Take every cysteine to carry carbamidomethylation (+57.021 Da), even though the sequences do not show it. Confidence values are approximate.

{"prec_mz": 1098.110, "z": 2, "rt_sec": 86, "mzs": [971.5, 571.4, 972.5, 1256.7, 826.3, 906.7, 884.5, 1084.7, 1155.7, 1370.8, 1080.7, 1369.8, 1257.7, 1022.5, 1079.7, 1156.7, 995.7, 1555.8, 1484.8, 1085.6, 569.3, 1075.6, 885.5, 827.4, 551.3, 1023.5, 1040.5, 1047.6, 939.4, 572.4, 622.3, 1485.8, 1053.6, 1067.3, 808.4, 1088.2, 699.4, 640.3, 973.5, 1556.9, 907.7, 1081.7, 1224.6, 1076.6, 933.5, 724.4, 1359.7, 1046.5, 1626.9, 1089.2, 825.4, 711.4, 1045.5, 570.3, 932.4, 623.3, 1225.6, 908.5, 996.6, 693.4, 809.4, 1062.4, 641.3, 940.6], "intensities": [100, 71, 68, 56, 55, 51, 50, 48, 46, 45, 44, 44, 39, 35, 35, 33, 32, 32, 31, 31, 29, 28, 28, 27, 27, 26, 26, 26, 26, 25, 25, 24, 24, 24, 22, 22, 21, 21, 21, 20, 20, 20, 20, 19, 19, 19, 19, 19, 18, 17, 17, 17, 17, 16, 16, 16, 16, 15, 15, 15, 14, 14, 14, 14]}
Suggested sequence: [Acetyl]-LLDNAAADLTAISGQKPLITK (confidence 0.45)
Observed mass: 2194.205 Da
Ion assignments: 971.5 y9; 571.4 y5; 972.5 y9 M+1; 1256.7 y12; 826.3 b8; 906.7 y18 2+; 884.5 y8; 1084.7 y10; 1155.7 y11; 1370.8 y13 M+1; 1369.8 y13; 1257.7 y12 M+1; 1022.5 b10-H2O; 1156.7 y11 M+1; 1555.8 y15; 1484.8 y14; 1085.6 y10 M+1; 569.3 b5; 885.5 y8 M+1; 551.3 b5-H2O; 1040.5 b10; 939.4 b9; 572.4 y5 M+1; 622.3 b6-H2O; 1485.8 y14 M+1; 808.4 b8-H2O; 699.4 y6; 640.3 b6; 1556.9 y15 M+1; 1224.6 b12; 1626.9 y16; 711.4 b7; 1225.6 b12 M+1; 940.6 b9 M+1

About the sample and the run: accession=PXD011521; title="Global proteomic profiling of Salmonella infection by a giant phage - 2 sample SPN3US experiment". The digesting enzyme was trypsin. Spectrometer: LTQ Orbitrap Velos. Fragment tolerance: 0.5 m/z.